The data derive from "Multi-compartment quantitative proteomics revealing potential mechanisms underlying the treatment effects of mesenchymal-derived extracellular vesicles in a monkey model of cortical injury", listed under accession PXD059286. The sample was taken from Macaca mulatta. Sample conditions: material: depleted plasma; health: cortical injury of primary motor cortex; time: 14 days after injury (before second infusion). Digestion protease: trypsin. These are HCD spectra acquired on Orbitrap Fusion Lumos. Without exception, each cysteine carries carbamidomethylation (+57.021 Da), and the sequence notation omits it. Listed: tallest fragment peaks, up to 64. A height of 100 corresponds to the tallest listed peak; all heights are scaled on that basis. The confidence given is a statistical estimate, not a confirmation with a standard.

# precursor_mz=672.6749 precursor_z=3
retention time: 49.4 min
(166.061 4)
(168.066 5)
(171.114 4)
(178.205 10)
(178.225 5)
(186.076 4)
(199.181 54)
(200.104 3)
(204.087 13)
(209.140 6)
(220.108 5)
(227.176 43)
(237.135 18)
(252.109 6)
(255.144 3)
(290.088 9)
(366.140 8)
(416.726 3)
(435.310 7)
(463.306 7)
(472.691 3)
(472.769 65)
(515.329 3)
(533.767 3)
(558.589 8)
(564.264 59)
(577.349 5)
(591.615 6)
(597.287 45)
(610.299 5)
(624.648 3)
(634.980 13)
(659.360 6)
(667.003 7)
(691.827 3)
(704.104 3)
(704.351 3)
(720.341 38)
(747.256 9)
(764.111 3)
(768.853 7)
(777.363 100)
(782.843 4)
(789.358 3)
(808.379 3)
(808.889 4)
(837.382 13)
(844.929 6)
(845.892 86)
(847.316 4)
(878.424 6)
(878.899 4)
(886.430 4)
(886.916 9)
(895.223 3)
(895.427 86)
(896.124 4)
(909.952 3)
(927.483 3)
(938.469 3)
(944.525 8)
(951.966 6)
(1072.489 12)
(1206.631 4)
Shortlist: {"LIVHNGYCDGRSERNLL": "99%"}
Mods: only the fixed ones
Molecular formula: C85H138N28O27S
Bond coverage: 10 of 16
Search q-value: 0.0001
Stretches of unproven order: C8-D9, G10-E13, R14-N15
Fragment annotation:
777.36 y13²⁺
895.43 y15²⁺
845.89 y14²⁺
472.77 y8²⁺
564.26 y14³⁺
199.18 a2
597.29 y15³⁺
227.18 b2
720.34 y12²⁺
237.14 int(VH)
837.38 y14-NH3²⁺
634.98 y16³⁺
1072.49 b9
886.92 y15-NH3²⁺
944.53 y8
667.00 precursor-NH3³⁺
768.85 y13-NH3²⁺
463.31 b4
435.31 a4
209.14 int(VH-CO)
252.11 int(HN)
951.97 y16²⁺
577.35 b5
610.30 y10²⁺
886.43 b15²⁺
691.83 y11²⁺
515.33 y4